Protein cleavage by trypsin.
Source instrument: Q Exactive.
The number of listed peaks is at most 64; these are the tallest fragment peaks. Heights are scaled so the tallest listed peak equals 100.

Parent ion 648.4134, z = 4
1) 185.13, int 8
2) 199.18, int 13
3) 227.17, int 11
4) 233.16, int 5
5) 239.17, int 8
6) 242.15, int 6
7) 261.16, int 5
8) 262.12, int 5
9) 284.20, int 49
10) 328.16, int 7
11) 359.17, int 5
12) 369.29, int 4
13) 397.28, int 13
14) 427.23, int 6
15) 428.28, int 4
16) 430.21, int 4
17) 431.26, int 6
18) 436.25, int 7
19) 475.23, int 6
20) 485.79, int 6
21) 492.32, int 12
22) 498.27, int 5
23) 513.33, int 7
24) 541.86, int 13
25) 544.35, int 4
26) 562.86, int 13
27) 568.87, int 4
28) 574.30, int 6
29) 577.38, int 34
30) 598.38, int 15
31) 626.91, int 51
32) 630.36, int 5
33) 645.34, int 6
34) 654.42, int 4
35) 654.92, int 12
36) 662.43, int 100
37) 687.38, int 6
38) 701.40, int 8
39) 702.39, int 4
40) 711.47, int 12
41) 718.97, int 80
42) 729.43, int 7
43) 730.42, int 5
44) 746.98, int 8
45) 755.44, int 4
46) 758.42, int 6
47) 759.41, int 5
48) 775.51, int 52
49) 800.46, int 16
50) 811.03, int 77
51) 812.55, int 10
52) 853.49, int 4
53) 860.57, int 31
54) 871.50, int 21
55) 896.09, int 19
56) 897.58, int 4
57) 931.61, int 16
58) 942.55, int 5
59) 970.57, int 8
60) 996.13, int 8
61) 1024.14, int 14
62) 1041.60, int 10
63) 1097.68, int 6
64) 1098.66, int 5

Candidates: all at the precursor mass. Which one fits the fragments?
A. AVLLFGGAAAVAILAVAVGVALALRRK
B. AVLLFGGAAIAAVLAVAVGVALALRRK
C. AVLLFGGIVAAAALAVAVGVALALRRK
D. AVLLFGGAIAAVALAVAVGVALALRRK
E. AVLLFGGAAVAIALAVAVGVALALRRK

A

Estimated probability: 0.99
Ions assigned: y9++ (492.32); y10++ +V (541.86); y11++ +A (577.38); y12++ +V (626.91); y13++ +A (662.43); y14++ +L (718.97); y15++ +I (775.51); y16++ +A (811.03); y17++ +V (860.57); y18++ +A (896.09); y19++ +A (931.61); y22++ +GGA (1024.14); y23++ +F (1097.68); b3+ +AVL (284.20); b4+ +L (397.28); b5+ +F (544.35); b8+ +GGA (729.43); b9+ +A (800.46); b10+ +A (871.50); b11+ +V (970.57); b12+ +A (1041.60); y11-NH3++ (568.87); b10-H2O+ (853.49); a4+ (369.29); AI internal (185.13); LL-CO internal (199.18); LL internal (227.17); LF-CO internal (233.16); AAV internal (242.15); LF internal (261.16); FGG internal (262.12); LLFG internal (431.26)